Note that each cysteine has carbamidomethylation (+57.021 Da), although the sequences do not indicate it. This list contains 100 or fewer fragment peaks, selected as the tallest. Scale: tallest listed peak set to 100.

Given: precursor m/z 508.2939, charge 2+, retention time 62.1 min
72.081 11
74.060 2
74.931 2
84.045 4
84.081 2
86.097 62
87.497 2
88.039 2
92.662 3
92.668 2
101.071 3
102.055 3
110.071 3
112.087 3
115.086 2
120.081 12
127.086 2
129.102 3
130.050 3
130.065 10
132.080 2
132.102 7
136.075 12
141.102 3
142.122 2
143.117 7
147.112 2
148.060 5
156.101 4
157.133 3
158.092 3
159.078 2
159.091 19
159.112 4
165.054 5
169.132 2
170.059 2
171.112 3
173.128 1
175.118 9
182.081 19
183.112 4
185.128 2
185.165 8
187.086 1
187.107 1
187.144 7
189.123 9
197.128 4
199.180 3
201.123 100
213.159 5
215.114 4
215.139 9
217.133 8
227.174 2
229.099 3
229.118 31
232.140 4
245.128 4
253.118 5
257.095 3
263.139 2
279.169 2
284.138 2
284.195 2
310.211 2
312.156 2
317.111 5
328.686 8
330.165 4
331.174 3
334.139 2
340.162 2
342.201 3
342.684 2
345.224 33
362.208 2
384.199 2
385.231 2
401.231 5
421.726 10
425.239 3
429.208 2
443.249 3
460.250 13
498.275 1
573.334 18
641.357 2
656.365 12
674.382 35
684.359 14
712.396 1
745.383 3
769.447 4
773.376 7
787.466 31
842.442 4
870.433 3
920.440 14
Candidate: DILTIDIGR
Match confidence: 0.99
Mods: none | Chemical formula: C44H78N12O15 | Mass error: +2.2 ppm | Bond coverage: 7 of 8 | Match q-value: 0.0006 | Protein: Extracellular matrix protein 1 (ECM1, Q16610) | Location: 408-416 | Observed mass: 1014.573 Da
Ions assigned: 74.060 [imm(T)] | 86.097 [imm(L/I)] | 88.039 [a1+] | 112.087 [imm(R-NH3)] | 143.117 [internal IG-CO] | 158.092 [y1-NH3+] | 171.112 [internal IG] | 175.118 [y1+] | 187.144 [internal LT-CO] | 197.128 [internal LT-H2O] | 199.180 [internal IL-CO] | 201.123 [a2+] | 215.114 [y2-NH3+] | 215.139 [internal LT] | 227.174 [internal IL] | 229.118 [b2+] | 232.140 [y2+] | 312.156 [internal TID-H2O] | 328.686 [y6-H2O++] | 330.165 [internal TID] | 342.201 [b3+] | 345.224 [y3+] | 385.231 [y7-H2O++] | 425.239 [b4-H2O+] | 443.249 [b4+] | 460.250 [y4+] | 573.334 [y5+] | 656.365 [y6-H2O+] | 674.382 [y6+] | 787.466 [y7+]

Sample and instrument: The sample material stems from Homo sapiens. Sample details: material: saliva. The proteins had been digested by trypsin. Run on Q Exactive, fragmented with HCD.